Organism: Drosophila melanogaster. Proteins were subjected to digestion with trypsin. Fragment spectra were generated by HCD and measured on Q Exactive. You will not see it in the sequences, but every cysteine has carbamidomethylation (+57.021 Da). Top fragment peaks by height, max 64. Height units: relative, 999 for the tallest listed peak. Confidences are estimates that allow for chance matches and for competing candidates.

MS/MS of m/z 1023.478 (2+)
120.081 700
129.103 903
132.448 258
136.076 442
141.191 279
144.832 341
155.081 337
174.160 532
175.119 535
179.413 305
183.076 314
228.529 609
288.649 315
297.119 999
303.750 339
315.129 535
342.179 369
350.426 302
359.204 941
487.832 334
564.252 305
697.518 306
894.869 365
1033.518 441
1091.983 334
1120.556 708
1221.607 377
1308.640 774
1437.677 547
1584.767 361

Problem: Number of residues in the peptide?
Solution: 19 residues in total.

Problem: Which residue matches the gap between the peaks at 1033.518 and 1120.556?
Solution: The spacing of 87.038 matches serine (S), whose residue mass is 87.032.

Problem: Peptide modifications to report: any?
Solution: Modifications to report: none.

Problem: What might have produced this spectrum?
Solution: EANFFESTSSTTNSALPSR
Conf.: very high, 99%

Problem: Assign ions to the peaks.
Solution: 120.081 [imm F], 175.119 [y_1], 183.076 [b_2-H2O], 297.119 [b_3-H2O], 315.129 [b_3], 342.179 [y_3-NH3], 359.204 [y_3], 1033.518 [y_10], 1120.556 [y_11], 1221.607 [y_12], 1308.640 [y_13], 1437.677 [y_14], 1584.767 [y_15]

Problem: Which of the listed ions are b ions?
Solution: b3.

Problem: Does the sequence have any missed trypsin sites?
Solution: The peptide contains none.

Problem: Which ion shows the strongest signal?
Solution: Ion b_3-H2O is the peak at m/z 297.119: the first 3 residues (EAN), charge 1+ after loss of water.